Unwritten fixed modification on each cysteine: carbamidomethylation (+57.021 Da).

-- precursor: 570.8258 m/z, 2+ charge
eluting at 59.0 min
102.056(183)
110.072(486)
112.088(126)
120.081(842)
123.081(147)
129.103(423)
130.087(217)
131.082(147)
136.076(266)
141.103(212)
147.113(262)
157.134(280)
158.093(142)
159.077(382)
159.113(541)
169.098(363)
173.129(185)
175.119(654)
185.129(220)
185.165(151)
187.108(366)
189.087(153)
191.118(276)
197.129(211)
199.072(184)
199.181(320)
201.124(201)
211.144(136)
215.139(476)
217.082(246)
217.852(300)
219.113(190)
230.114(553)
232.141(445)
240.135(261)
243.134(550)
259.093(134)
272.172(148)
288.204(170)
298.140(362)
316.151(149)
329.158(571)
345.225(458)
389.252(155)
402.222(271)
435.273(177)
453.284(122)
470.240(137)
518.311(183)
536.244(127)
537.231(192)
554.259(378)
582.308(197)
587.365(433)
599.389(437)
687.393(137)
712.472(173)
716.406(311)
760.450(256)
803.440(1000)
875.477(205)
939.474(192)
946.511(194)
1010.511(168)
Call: [Gln->pyro-Glu]-QIISEK[GG]LGR [near certain, 99%]
Modifications: cyclisation to pyroglutamate on the N-terminus and a diglycine remnant of ubiquitin on K6
Molecular formula: C49H85N15O16
Error: +6.3 ppm
Matched intensity: 23%
Taxon: Homo sapiens
Measured neutral mass: 1139.637 Da
Ion assignments: 102.056 immonium E | 112.088 immonium R-NH3 | 158.093 y(1)-NH3 | 175.119 y(1) | 197.129 a(2) | 232.141 y(2) | 345.225 y(3) | 402.222 y(6)++ | 587.365 y(4) | 716.406 y(5) | 803.440 y(6)

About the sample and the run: Sampled organism(s): Homo sapiens. The sample: strain: U2OS; material: cells; treatment: MG132 (proteasome inhibitor); dose: 10 µM; time: 4 h; medium: DMEM with 10% fetal bovine serum; extract: diGly (K-ε-GG) antibody enrichment; fraction: pool P1. The proteins underwent trypsin digestion. Measured on Q Exactive (HCD).